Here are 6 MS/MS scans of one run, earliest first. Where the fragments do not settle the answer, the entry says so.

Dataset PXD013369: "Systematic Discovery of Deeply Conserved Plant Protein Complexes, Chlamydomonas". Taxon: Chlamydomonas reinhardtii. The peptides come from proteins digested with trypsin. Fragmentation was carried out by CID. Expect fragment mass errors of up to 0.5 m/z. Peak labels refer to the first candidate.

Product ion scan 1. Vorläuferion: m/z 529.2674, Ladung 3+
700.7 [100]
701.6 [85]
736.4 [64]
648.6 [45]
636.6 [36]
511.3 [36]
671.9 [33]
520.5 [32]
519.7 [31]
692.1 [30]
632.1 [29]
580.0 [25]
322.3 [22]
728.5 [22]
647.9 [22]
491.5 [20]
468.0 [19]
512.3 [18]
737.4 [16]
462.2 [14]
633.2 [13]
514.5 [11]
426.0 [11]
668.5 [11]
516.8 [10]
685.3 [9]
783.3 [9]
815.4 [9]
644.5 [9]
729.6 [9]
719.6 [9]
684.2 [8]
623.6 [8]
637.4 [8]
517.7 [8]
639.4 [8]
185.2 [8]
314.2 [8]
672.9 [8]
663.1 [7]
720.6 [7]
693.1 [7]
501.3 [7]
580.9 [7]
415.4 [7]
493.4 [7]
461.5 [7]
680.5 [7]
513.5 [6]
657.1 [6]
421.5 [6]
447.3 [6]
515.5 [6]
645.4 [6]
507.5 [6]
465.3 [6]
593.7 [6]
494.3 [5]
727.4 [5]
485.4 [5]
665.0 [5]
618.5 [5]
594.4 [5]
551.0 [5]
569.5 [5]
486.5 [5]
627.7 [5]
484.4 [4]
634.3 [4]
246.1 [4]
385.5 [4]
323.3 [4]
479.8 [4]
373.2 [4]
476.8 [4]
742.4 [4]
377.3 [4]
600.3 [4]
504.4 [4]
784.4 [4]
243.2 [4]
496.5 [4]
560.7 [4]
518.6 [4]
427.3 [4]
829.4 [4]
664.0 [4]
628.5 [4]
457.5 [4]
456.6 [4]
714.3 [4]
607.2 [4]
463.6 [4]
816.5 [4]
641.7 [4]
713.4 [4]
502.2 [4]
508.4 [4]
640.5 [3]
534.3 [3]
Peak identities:
| m/z | ion |
|---|---|
| 514.5 | y8++ |
| 580.0 | y9++ |
| 636.6 | y10++ |
| 700.7 | y11++ |
| 736.4 | y12++ |
| 491.5 | y12+++ |
| 185.2 | b2 |
| 314.2 | b3 |
| 815.4 | b7 |
| 719.6 | b12++ |
| 468.0 | b8-H2O++ or y11+++ |
| 816.5 | b7 iso1 |
Likeliest peptide: LAEIMKEHWANDK selected as M+1
P(correct): 99%
Competing matches: -
Modifications: none
Share of listed intensity explained: 27%
From protein: Eukaryotic translation initiation factor 5A (CHLRE_02g097400v5, A8I297)
Taxon: Chlamydomonas reinhardtii

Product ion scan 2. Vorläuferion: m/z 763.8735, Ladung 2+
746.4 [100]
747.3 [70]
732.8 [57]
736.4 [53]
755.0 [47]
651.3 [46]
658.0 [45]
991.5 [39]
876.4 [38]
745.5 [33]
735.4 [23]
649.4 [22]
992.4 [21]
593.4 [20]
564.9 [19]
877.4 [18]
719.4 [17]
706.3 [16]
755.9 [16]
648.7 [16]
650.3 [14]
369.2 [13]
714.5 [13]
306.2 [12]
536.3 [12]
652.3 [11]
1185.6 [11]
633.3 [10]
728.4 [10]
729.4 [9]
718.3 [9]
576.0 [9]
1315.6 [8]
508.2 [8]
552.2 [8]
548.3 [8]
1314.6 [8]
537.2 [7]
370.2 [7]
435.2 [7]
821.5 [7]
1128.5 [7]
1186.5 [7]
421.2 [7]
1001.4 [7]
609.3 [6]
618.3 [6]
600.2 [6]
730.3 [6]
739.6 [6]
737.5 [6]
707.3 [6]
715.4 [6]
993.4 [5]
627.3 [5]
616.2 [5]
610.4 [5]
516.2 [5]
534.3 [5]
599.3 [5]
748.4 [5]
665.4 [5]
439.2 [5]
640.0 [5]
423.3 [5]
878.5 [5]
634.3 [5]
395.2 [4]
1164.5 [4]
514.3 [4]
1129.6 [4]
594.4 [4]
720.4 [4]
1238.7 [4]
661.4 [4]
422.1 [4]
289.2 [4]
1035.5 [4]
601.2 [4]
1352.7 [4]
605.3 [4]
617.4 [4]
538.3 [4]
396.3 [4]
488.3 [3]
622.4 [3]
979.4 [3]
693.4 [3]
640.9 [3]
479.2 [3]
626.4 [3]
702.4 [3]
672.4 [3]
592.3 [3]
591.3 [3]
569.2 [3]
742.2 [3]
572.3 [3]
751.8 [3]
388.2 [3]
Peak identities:
| m/z | ion |
|---|---|
| 289.2 | y2 |
| 388.2 | y3 |
| 548.3 | y4 |
| 649.4 | y5 |
| 706.3 | y6 |
| 876.4 | y8 |
| 991.5 | y9 |
| 1128.5 | y10 |
| 564.9 | y10++ |
| 1185.6 | y11 |
| 593.4 | y11++ |
| 1314.6 | y12 |
| 658.0 | y12++ |
| 714.5 | y13++ |
| 536.3 | b5 |
| 651.3 | b6 |
| 821.5 | b8 |
| 979.4 | b10 |
| 1238.7 | b12 |
| 1352.7 | b13 |
| 633.3 | b6-H2O |
| 508.2 | a5 |
| 736.4 | a7 |
| 746.4 | b7-H2O or y7-NH3 |
| 755.0 | precursor-H2O++ |
| 634.3 | b6-H2O iso1 |
| 652.3 | b6 iso1 |
| 707.3 | y6 iso1 |
| 877.4 | y8 iso1 |
| 992.4 | y9 iso1 |
| 1129.6 | y10 iso1 |
| 1186.5 | y11 iso1 |
Likeliest peptide: VIEGHDIGGTC(+57.02)VNR
P(correct): 99%
Competing matches: -
Modifications: carbamidomethylation on C11
Mass error: +1.1 ppm
Share of listed intensity explained: 52%
From protein: Dihydrolipoyl dehydrogenase (CHLRE_01g016514v5, A0A2K3E5S1)
Taxon: Chlamydomonas reinhardtii

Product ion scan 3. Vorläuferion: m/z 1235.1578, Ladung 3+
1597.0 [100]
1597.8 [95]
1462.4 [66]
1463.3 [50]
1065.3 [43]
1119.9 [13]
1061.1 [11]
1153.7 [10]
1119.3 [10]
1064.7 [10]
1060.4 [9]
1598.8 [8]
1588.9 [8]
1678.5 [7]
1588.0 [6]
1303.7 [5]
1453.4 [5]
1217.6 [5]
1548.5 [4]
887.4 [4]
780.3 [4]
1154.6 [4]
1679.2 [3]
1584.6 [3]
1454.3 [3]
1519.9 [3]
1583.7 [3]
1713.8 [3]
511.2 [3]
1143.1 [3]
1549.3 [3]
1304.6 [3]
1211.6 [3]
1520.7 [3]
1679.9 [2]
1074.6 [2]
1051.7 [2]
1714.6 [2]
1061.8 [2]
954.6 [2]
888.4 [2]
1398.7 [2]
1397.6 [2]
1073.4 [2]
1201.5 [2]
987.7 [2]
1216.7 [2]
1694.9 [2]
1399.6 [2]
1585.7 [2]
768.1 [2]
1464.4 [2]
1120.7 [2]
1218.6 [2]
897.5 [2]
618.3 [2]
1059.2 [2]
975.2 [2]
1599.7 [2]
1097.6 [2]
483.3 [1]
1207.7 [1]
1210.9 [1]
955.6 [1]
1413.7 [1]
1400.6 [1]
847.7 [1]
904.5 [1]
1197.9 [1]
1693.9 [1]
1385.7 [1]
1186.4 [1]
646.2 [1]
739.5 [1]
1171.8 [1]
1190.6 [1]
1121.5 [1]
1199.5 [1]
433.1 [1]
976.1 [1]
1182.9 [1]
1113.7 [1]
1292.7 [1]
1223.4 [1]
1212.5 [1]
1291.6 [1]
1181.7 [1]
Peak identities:
| m/z | ion |
|---|---|
| 954.6 | y18++ |
| 1060.4 | y20++ |
| 1153.7 | y22++ |
| 1462.4 | y28++ |
| 1548.5 | y30++ |
| 1597.0 | y31++ |
| 1065.3 | y31+++ |
| 1678.5 | y32++ |
| 1119.9 | y32+++ |
| 1714.6 | y33++ |
| 511.2 | b4 |
| 780.3 | b7 |
| 1398.7 | b13 |
| 1584.6 | b15 |
| 887.4 | y9-NH3 |
| 888.4 | y9-NH3 iso1 |
| 1399.6 | b13 iso1 |
| 1585.7 | b15 iso1 |
Likeliest peptide: EFAYPGDPGYN(+0.98)ADGEPDDEEGGEEEEEEAGGKEGK
P(correct): 75%
Competing matches: EFAYPGDPGYNADGEPDDEEGGEEEEEEAGGKEGK selected as M+1 - 15%
From protein: non-specific serine/threonine protein kinase (CHLRE_11g467568v5, A0A2K3D7A2)
Taxon: Chlamydomonas reinhardtii

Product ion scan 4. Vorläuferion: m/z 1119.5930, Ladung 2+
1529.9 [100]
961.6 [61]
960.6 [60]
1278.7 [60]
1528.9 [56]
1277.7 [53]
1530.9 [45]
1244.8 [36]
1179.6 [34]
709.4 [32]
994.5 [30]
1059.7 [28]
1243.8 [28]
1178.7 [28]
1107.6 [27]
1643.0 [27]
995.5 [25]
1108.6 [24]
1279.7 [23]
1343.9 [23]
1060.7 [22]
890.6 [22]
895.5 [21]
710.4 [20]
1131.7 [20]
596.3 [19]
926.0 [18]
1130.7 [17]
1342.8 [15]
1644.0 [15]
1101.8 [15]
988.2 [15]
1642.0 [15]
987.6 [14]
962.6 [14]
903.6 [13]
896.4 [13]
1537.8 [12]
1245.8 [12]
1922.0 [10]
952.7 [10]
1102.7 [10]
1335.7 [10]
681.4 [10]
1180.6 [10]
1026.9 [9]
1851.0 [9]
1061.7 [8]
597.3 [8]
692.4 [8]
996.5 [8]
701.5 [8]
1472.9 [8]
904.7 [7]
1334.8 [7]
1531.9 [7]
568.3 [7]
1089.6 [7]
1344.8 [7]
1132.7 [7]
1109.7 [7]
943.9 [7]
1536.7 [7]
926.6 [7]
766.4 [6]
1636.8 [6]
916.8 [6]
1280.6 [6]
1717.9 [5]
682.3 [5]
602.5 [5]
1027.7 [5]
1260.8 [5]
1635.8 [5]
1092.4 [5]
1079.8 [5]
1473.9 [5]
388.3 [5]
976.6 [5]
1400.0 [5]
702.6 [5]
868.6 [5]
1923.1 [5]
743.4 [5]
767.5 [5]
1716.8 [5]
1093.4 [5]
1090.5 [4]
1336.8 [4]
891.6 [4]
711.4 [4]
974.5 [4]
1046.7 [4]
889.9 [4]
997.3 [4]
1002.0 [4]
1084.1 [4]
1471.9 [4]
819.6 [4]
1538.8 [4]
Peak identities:
| m/z | ion |
|---|---|
| 388.3 | y4 |
| 602.5 | y6 |
| 701.5 | y7 |
| 903.6 | y9 |
| 960.6 | y10 |
| 1059.7 | y11 |
| 1130.7 | y12 |
| 1243.8 | y13 |
| 1342.8 | y14 |
| 1471.9 | y15 |
| 1528.9 | y16 |
| 1642.0 | y17 |
| 1026.9 | y21++ |
| 596.3 | b6 |
| 709.4 | b7 |
| 766.4 | b8 |
| 895.5 | b9 |
| 994.5 | b10 |
| 1107.6 | b11 |
| 1178.7 | b12 |
| 1277.7 | b13 |
| 1334.8 | b14 |
| 1536.7 | b16 |
| 1635.8 | b17 |
| 692.4 | b7-NH3 |
| 976.6 | b10-H2O |
| 1089.6 | b11-H2O |
| 1260.8 | b13-NH3 |
| 568.3 | a6 |
| 681.4 | a7 |
| 597.3 | b6 iso1 |
| 702.6 | y7 iso1 |
| 896.4 | b9 iso1 |
| 904.7 | y9 iso1 |
| 1060.7 | y11 iso1 |
| 1636.8 | b17 iso1 |
Likeliest peptide: ANSDAHIGEVLAVGSDVTLAVAK selected as M+1
P(correct): 90%
Competing matches: AN(+0.98)SDAHIGEVLAVGSDVTLAVAK - 5%
Modifications: none
Share of listed intensity explained: 41%
From protein: Uncharacterized protein (CHLRE_16g673729v5, A8J3C3)
Taxon: Chlamydomonas reinhardtii

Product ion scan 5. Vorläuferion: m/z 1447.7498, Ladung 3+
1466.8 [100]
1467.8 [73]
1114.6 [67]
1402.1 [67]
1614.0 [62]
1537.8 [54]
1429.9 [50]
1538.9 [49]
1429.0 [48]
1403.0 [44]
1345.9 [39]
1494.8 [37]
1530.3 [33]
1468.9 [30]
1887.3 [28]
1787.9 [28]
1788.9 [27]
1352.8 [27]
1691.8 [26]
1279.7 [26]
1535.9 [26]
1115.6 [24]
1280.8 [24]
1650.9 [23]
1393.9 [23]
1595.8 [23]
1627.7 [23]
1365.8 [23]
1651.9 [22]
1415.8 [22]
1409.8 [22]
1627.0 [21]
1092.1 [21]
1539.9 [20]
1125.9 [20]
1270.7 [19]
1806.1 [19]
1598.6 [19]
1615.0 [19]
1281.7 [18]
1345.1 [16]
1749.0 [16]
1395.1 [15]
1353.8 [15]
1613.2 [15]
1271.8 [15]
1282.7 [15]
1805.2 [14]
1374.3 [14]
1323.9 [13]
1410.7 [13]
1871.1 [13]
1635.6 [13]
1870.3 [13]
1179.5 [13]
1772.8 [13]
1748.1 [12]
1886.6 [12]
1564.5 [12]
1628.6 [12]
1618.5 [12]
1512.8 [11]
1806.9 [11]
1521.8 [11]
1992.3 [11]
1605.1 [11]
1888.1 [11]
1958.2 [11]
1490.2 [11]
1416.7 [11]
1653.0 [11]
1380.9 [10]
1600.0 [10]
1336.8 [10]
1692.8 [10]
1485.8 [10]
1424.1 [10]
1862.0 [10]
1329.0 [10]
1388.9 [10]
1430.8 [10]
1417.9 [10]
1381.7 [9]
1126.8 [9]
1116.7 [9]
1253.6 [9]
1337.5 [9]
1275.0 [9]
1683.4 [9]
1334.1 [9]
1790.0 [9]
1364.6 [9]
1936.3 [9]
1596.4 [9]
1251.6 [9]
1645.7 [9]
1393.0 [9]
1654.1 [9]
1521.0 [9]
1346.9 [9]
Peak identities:
| m/z | ion |
|---|---|
| 1114.6 | y10 |
| 1270.7 | y12 |
| 1466.8 | y14 |
| 1537.8 | y15 |
| 1650.9 | y16 |
| 1787.9 | y17 |
| 1125.9 | y21++ |
| 1494.8 | y28++ |
| 1530.3 | y29++ |
| 1691.8 | y32++ |
| 1352.8 | b12 |
| 1345.9 | b24++ |
| 1402.1 | b25++ |
| 1535.9 | b28++ |
| 1564.5 | b29++ |
| 1614.0 | b30++ |
| 1429.0 | b26-H2O++ |
| 1115.6 | y10 iso1 |
| 1271.8 | y12 iso1 |
| 1467.8 | y14 iso1 |
| 1538.9 | y15 iso1 |
| 1651.9 | y16 iso1 |
| 1788.9 | y17 iso1 |
Likeliest peptide: NIIQVYNIEGHAGPQLLN(+0.98)DVYTVHLAPVGVPC(+57.02)QGAPTDLR selected as M+1
P(correct): 50%
Competing matches: NIIQVYNIEGHAGPQ(+0.98)LLNDVYTVHLAPVGVPC(+57.02)QGAPTDLR selected as M+1 - 30%

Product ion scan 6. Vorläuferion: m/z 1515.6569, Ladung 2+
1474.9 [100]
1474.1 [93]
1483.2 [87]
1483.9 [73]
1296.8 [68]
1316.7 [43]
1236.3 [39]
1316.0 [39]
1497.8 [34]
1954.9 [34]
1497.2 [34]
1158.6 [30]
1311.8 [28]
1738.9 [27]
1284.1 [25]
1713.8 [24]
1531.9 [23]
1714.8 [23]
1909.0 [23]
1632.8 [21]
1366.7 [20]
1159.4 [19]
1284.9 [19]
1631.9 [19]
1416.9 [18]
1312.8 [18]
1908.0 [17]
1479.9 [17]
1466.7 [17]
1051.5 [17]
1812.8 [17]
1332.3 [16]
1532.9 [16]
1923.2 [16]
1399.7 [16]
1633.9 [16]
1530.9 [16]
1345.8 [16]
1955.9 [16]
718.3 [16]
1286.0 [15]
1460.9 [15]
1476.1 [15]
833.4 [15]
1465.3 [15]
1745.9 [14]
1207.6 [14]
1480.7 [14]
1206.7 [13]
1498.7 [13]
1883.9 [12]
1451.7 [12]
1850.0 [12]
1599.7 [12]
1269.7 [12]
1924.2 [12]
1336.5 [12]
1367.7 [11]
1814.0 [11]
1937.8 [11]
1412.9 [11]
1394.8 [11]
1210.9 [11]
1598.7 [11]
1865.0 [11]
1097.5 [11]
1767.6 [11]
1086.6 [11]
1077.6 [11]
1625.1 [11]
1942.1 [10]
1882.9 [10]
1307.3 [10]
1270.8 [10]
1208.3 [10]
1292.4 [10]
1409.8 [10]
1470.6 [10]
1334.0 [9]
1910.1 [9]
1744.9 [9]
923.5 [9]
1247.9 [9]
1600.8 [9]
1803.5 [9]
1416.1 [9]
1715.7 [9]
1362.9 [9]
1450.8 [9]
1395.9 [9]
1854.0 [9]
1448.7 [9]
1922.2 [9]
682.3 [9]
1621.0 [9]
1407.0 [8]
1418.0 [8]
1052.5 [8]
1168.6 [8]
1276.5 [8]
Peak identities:
| m/z | ion |
|---|---|
| 718.3 | y7 |
| 833.4 | y8 |
| 1077.6 | y10 |
| 1206.7 | y11 |
| 1366.7 | y12 |
| 1497.8 | y13 |
| 1598.7 | y14 |
| 1713.8 | y15 |
| 1812.8 | y16 |
| 1207.6 | y21++ |
| 1236.3 | y22++ |
| 1416.1 | y25++ |
| 1316.7 | b12 |
| 1367.7 | y12 iso1 |
| 1498.7 | y13 iso1 |
| 1599.7 | y14 iso1 |
| 1714.8 | y15 iso1 |
| 1814.0 | y16 iso1 |
Likeliest peptide: VVC(+57.02)TVGPSC(+57.02)QEVDTMC(+57.02)EMLDAGVVGC(+57.02)R selected as M+1
P(correct): 99%
Competing matches: -
Modifications: carbamidomethylation on C3, carbamidomethylation on C9, carbamidomethylation on C16 and carbamidomethylation on C26
Share of listed intensity explained: 18%
From protein: Pyruvate kinase (CHLRE_06g280950v5, A0A2K3DPM5)
Taxon: Chlamydomonas reinhardtii